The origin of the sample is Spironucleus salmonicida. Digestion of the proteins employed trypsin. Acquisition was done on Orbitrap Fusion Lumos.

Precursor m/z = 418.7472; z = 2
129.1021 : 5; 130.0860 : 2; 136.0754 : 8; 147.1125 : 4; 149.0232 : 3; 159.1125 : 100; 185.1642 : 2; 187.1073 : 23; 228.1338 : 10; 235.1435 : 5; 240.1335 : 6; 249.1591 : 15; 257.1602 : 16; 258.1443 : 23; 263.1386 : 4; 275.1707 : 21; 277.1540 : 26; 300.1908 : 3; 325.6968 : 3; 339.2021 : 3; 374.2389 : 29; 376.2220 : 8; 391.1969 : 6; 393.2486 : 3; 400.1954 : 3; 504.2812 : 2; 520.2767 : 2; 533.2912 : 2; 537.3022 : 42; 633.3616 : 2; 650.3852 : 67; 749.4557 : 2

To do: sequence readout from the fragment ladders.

A neutral mass of 835.480 Da follows from the precursor at m/z 418.7472 with charge 2+.

Reading from the C-terminal end, the y series starts at water plus a proton (19.018):
y1 147.1125: +128.0947 = K
y2 275.1707: +128.0582 = Q
y3 374.2389: +99.0682 = V
y4 537.3022: +163.0633 = Y
y5 650.3852: +113.0830 = L/I
y6 749.4557: +99.0705 = V
Last y ion to MH+: 87.03 = S

We read the b series from the N-terminus, starting from a proton (1.007):
b2 187.1073: +186.1000 = perhaps S + V (order unknown)
b3 300.1908: +113.0835 = L/I

Assigned peptide SVIYVQK, theoretical mass 835.480 Da. Telling L from I takes more than these masses.

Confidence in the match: 0.99
Peak annotations: 129.10: y_1-H2O; 130.09: y_1-NH3; 136.08: imm Y; 147.11: y_1; 159.11: a_2; 187.11: b_2; 228.13: VQ internal; 235.14: YV-CO internal; 249.16: IY-CO internal; 257.16: y_2-H2O; 258.14: y_2-NH3; 263.14: YV internal; 275.17: y_2; 277.15: IY internal; 300.19: b_3; 325.70: y_5²⁺; 374.24: y_3; 376.22: VIY internal; 391.20: YVQ internal; 504.28: IYVQ internal; 520.28: y_4-NH3; 537.30: y_4; 633.36: y_5-NH3; 650.39: y_5; 749.46: y_6